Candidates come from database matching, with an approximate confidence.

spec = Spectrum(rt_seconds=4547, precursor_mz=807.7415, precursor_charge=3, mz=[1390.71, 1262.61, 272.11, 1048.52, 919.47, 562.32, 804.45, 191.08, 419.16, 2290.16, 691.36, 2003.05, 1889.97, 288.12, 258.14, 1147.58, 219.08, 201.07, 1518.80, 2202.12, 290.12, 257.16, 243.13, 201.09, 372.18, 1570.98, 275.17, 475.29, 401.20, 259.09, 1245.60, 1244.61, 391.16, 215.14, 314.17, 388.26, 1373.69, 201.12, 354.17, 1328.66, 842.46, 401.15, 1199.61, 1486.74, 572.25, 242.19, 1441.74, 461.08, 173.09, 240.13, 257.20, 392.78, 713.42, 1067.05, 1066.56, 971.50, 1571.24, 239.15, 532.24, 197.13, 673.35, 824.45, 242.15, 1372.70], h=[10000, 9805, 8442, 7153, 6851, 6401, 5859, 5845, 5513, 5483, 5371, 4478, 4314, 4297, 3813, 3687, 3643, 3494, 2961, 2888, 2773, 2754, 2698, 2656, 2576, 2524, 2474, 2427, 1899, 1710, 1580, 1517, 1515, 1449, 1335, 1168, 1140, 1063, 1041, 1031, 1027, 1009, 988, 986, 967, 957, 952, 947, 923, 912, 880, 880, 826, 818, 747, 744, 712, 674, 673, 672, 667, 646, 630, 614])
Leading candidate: MSAEIEELKKDVEDLESSLQK - 99%
Chemical formula: C102H173N25O40S | Calculated mass: 2420.1992 Da | Mass error: +1.4 ppm | Explained intensity: 86% | Bonds covered: 17 of 20 | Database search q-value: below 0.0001 | Observed mass: 2420.203 Da
Interpreted peaks: y12+ = 1390.71; y11+ = 1262.61; b3-H2O+ = 272.11; y9+ = 1048.52; y8+ = 919.47; y5+ = 562.32; y7+ = 804.45; a2+ = 191.08; b4+ = 419.16; y20+ = 2290.16; y6+ = 691.36; y17+ = 2003.05; y16+ = 1889.97; internal SAE = 288.12; y2-NH3+ = 258.14; y10+ = 1147.58; b2+ = 219.08; b2-H2O+ = 201.07; y13+ = 1518.80; b3+ = 290.12; y2-H2O+ = 257.16; internal EI = 243.13; internal AE = 201.09; internal EIE = 372.18; y2+ = 275.17; y4+ = 475.29; internal SAEI = 401.20; internal EE = 259.09; a4+ = 391.16; internal EI-CO = 215.14; internal AEI = 314.17; y3+ = 388.26; b12+ = 1373.69; internal SL = 201.12; internal EIE-H2O = 354.17; b4-H2O+ = 401.15; internal LK = 242.19; internal AE-CO = 173.09; internal KK = 257.20; b5+ = 532.24; y6-H2O+ = 673.35; internal LQ = 242.15; y12-H2O+ = 1372.70

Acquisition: Biological source: Schistosoma mansoni. Recorded for this sample: material: esophageal fragment; time: adult, 45 days after mouse infection. Cleaved with trypsin.